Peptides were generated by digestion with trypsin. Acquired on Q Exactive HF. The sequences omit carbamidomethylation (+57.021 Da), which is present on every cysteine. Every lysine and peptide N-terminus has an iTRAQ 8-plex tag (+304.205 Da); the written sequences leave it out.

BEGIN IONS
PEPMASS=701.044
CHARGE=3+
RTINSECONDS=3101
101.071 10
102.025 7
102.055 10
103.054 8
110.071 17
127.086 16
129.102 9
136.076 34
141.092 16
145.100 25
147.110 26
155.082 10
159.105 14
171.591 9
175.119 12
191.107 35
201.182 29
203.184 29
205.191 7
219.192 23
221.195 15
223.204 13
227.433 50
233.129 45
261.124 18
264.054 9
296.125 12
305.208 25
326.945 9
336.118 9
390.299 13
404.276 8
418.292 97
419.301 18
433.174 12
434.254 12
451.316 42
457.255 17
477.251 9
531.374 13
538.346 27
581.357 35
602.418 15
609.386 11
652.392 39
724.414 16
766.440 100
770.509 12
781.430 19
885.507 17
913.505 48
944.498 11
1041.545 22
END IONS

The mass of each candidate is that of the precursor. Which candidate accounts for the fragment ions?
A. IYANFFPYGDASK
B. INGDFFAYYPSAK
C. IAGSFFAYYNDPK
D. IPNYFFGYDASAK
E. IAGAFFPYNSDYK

Candidate A: IYANFFPYGDASK.

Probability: 0.99
Fragment assignments: 136.08 is imm Y, 233.13 is internal PY-CO, 261.12 is internal PY, 336.12 is internal YGD, 390.30 is a1, 418.29 is b1, 451.32 is y1, 538.35 is y2, 581.36 is b2, 609.39 is y3, 652.39 is b3, 724.41 is y4, 766.44 is b4, 781.43 is y5, 885.51 is a5, 913.51 is b5, 944.50 is y6, 1041.55 is y7